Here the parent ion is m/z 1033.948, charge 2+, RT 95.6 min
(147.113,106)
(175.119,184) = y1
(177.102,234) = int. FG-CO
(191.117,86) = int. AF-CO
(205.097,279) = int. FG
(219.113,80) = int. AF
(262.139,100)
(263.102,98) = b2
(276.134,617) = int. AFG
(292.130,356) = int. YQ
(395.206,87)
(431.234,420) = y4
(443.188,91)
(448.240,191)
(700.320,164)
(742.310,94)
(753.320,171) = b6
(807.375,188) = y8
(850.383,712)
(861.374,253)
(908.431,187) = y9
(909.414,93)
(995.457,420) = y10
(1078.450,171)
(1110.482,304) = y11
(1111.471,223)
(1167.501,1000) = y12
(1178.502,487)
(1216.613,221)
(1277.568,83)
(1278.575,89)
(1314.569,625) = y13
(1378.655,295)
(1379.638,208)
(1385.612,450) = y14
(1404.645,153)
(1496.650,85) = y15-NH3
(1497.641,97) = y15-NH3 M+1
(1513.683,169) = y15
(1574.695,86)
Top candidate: FDYQQAFGN(deam)STGGFDGQAR
Match probability: 99%
Modified residues: deamidation on N9
Formula: C90H123N25O32
Calculated mass: 2065.8766 Da
Protein: RNA-binding protein 14 (RBM14, Q96PK6)
Position in protein: 185-203
Species: Homo sapiens
Measured neutral mass: 2065.881 Da
Residues whose order the peaks leave open: F1-D2, Y3-Q4, G12-D15, G16-A18

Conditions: Species sampled: Homo sapiens. Sample conditions: strain: K562; treatment: none (nuclear proteome); extract: nuclear extract, FASP digest; method: label-free, SAX fractionation; fraction: SAX pH 3. Note that fragmentation was by HCD.